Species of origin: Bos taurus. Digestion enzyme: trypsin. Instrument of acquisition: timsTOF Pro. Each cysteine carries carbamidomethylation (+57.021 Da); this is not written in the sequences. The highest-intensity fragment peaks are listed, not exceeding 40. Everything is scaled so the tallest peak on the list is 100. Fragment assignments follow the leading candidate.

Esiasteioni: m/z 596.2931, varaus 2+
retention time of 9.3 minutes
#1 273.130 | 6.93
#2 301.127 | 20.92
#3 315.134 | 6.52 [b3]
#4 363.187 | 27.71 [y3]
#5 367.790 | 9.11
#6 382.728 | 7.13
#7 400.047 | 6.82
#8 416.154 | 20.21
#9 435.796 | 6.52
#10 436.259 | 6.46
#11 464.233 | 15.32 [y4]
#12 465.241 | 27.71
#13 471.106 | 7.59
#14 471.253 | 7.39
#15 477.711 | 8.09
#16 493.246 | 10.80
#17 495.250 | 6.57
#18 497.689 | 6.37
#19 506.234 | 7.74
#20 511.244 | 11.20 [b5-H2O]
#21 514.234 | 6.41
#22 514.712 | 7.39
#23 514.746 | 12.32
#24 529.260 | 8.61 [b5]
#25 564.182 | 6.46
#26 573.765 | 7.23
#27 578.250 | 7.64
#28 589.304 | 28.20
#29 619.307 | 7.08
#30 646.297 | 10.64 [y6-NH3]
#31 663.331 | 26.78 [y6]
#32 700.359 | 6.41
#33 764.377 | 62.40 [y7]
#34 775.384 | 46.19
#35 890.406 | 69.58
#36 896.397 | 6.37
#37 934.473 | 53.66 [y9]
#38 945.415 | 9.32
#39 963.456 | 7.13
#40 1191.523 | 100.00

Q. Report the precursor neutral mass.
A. M = (m/z − 1.00728) × 2 = 1190.572 Da.

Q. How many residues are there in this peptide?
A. Peptide length = 11 residues.

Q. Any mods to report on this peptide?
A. None.

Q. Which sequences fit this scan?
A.
1. EQGLTQATSEK (99%)

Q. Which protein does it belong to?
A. ESF1 nucleolar pre-rRNA processing protein homolog (ESF1, A0AAA9TQ21), residues 835 to 845.

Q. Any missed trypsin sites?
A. It has none.

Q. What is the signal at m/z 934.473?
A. The ion y9 gives the peak at m/z 934.473; it corresponds to the last 9 residues (GLTQATSEK), charge 1+.